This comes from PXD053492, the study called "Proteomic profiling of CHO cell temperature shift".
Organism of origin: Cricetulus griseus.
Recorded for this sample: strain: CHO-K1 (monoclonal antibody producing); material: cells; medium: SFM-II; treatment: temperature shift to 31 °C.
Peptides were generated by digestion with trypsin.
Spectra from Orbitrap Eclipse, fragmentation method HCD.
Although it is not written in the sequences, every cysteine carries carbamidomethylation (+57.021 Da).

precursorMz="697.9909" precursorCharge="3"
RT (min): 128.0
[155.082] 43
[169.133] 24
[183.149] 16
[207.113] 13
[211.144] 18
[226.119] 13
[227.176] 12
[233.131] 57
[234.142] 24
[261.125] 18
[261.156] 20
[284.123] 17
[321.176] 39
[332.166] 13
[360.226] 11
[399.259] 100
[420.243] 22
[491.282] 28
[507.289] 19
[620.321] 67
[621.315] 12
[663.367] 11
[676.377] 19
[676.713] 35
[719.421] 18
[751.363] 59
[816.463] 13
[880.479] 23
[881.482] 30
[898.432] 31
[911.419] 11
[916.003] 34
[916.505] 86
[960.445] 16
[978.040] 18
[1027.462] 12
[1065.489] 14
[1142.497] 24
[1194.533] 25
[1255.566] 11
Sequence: GPEYDKFLDEFMEAVSSK (99%)
PTMs: none
Calculated mass: 2090.9507 Da
Precursor error: +0.1 ppm
Cleavages seen: 12 of 17
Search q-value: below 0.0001
Order not fixed by the main ion series: G1-P2, Y4-F7, S17-K18
Assigned peaks: [(234.142, "y2"), (321.176, "y3"), (420.243, "y4"), (491.282, "y5"), (620.321, "y6"), (751.363, "y7"), (898.432, "y8"), (1027.462, "y9"), (1142.497, "y10"), (1255.566, "y11"), (155.082, "b2"), (284.123, "b3"), (1065.489, "b9"), (1194.533, "b10"), (960.445, "y16-H2O(2+)")]